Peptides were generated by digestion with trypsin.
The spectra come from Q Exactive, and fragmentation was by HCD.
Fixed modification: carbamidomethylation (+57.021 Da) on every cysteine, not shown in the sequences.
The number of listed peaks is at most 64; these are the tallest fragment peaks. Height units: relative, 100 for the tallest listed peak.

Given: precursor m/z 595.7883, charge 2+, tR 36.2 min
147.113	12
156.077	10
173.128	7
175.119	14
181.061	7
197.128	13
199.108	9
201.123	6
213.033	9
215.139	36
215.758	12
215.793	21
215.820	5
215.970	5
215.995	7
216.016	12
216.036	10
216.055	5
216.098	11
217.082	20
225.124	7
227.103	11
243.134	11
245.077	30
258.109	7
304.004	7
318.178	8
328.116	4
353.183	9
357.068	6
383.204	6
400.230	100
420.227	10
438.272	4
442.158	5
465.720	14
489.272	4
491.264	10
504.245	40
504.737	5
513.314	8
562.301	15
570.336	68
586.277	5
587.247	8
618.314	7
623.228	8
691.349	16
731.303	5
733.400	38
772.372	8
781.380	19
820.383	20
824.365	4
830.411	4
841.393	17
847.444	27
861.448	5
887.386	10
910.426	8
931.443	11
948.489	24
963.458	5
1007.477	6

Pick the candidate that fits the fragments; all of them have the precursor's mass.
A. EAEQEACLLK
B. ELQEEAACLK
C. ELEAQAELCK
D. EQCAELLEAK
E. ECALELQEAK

B, sequence ELQEEAACLK.

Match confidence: 99%
Interpreted peaks: y1 147.113, a2 215.139, b2-18 225.124, b2 243.134, b3-18 353.183, y3 420.227, y8-18^2 465.720, y4 491.264, y5 562.301, y6 691.349, y7 820.383
Probable second peptide in the scan: DETNYGIPQR, charge 2, m/z 596.78; its peaks: y1 175.119, b2 245.077, y3 400.230, y4 513.314, y5 570.336, b5 623.228, y6 733.400, y7 847.444, y8 948.489